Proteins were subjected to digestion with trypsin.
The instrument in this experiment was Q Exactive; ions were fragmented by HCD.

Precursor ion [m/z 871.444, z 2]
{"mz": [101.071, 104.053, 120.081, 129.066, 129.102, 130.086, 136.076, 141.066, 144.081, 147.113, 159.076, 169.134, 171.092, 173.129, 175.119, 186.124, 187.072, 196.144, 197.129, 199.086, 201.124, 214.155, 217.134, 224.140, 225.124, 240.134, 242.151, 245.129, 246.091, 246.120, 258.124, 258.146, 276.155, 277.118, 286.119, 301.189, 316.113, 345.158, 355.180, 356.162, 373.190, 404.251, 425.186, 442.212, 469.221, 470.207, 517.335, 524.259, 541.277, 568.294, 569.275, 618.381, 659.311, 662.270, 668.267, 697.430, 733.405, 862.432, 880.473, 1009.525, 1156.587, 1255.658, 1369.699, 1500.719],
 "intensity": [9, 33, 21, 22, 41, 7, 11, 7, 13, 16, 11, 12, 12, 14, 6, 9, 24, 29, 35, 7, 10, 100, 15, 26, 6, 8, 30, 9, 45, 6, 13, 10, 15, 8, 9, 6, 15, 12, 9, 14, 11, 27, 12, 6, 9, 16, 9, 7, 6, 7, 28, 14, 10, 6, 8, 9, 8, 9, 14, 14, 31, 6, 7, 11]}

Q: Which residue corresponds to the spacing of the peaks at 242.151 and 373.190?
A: Delta = 131.039; match: methionine (M) (residue mass 131.040).

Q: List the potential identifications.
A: QIMNVFEFDTIKEK (99%)

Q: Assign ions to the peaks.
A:
- 101.071: a(1)
- 104.053: imm(M)
- 120.081: imm(F)
- 129.102: y(1)-H2O
- 130.086: y(1)-NH3
- 147.113: y(1)
- 214.155: a(2)
- 224.140: b(2)-H2O
- 225.124: b(2)-NH3
- 242.151: b(2)
- 245.129: int(IM)
- 246.091: int(MN)
- 258.146: y(2)-H2O
- 276.155: y(2)
- 277.118: int(FE)
- 345.158: int(MNV)
- 355.180: b(3)-H2O
- 356.162: b(3)-NH3
- 373.190: b(3)
- 404.251: y(3)
- 469.221: b(4)-H2O
- 470.207: b(4)-NH3
- 517.335: y(4)
- 568.294: b(5)-H2O
- 569.275: b(5)-NH3
- 618.381: y(5)
- 733.405: y(6)
- 862.432: prec-H2O^2
- 880.473: y(7)
- 1009.525: y(8)
- 1156.587: y(9)
- 1255.658: y(10)
- 1369.699: y(11)

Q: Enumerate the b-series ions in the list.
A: b2 and b3.

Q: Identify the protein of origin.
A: Antithrombin-III (LOC106613587, A0A1S3T4H3), residues 120 to 133 (not unique: other genes encoding it, 1).